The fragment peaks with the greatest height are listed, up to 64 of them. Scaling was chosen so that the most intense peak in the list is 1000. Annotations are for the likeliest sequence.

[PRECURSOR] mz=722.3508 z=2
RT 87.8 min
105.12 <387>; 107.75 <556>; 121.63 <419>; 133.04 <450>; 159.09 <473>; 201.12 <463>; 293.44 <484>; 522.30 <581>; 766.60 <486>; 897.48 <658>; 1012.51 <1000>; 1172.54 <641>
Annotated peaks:
- 133.04: imm(C(cam))
- 522.30: y4
- 897.48: y7
- 1012.51: y8
- 1172.54: y9
Potential peptides:
1. ASLC(cam)DFIDSFIR (probable, 90%)
PTMs: carbamidomethylation on C4 | Molecular formula: C64H98N16O20S | Theoretical neutral mass: 1442.6864 Da | Precursor mass error: +0.4 ppm | Cleavages seen: 4 of 11 | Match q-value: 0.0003 | Protein: Translation initiation factor eIF2B subunit delta (ASPBRDRAFT_115105, A0A1L9V087) | Organism: Aspergillus brasiliensis | Observed mass: 1442.687 Da

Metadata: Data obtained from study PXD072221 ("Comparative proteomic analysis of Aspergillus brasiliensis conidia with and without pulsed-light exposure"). Organism(s): Aspergillus brasiliensis CBS 101740. Shotgun proteomics compared Aspergillus brasiliensis conidia exposed to a high-fluence pulsed-light treatment (xenon lamp) with untreated conidia, to assess molecular alterations such as oxidative damage. Four biological replicates per condition, label-free. Recorded for this sample: strain: CBS 101740; material: conidia; treatment: pulsed light; dose: 1.24 J/cm2. Protease: trypsin. Instrument | Q Exactive HF.